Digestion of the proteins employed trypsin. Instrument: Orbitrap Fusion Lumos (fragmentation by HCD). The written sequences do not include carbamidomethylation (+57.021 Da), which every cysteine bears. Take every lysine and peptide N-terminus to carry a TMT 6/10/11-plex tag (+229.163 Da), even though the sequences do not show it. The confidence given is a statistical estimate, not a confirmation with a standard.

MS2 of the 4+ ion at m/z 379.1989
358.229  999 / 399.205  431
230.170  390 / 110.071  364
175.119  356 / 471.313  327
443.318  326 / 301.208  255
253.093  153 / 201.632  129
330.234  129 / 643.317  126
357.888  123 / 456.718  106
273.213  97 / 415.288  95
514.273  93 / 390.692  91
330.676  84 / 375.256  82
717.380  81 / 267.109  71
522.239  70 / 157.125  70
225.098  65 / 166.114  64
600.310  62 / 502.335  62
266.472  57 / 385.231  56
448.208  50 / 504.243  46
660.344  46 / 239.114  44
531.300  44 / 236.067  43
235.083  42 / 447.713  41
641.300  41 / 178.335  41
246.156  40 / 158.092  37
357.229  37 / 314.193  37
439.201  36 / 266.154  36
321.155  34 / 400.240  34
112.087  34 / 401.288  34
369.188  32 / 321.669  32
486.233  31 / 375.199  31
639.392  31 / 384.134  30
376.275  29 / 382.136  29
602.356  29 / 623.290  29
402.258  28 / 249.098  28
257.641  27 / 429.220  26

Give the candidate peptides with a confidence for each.
AGIMDHEEARR [99%]

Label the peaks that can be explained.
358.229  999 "b2" / 399.205  431 "y6++"
230.170  390 "intact tag" / 110.071  364 "Imm-H"
175.119  356 "y1" / 471.313  327 "b3"
443.318  326 "a3" / 301.208  255 "b1"
253.093  153 "internal DH" / 201.632  129 "y3++"
330.234  129 "a2" / 643.317  126 "y5-NH3"
357.888  123 "?" / 456.718  106 "y7++"
273.213  97 "a1" / 415.288  95 "?"
514.273  93 "y4-NH3" / 390.692  91 "y6-NH3++"
330.676  84 "y5++" / 375.256  82 "?"
717.380  81 "b5" / 267.109  71 "internal HE"
522.239  70 "y8++" / 157.125  70 "?"
225.098  65 "internal DH-CO" / 166.114  64 "y2++"
600.310  62 "?" / 502.335  62 "?"
266.472  57 "y6+++" / 385.231  56 "y3-NH3"
448.208  50 "y7-NH3++" / 504.243  46 "?"
660.344  46 "y5" / 239.114  44 "internal HE-CO"
531.300  44 "y4" / 236.067  43 "?"
235.083  42 "?" / 447.713  41 "y7-H2O++"
641.300  41 "?" / 178.335  41 "?"
246.156  40 "?" / 158.092  37 "y1-NH3"
357.229  37 "?" / 314.193  37 "y2-NH3"
439.201  36 "?" / 266.154  36 "y4++"
321.155  34 "?" / 400.240  34 "?"
112.087  34 "Imm-R-NH3" / 401.288  34 "?"
369.188  32 "?" / 321.669  32 "y5-H2O++"
486.233  31 "internal EEAR" / 375.199  31 "?"
639.392  31 "?" / 384.134  30 "internal MDH"
376.275  29 "?" / 382.136  29 "internal DHE"
602.356  29 "b4" / 623.290  29 "?"
402.258  28 "y3" / 249.098  28 "internal HE-H2O"
257.641  27 "y4-NH3++" / 429.220  26 "?"

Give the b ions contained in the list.
b1, b2, b3, b4 and b5.

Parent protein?
Small ribosomal subunit protein uS8 (RPS15A, P62244), residues 108 to 118.

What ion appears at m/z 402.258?
At m/z 402.258 the ion is y3, which denotes the last 3 residues (ARR), charge 1+.

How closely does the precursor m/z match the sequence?
The mass error is -0.3 ppm, as the calculated m/z is 379.1990.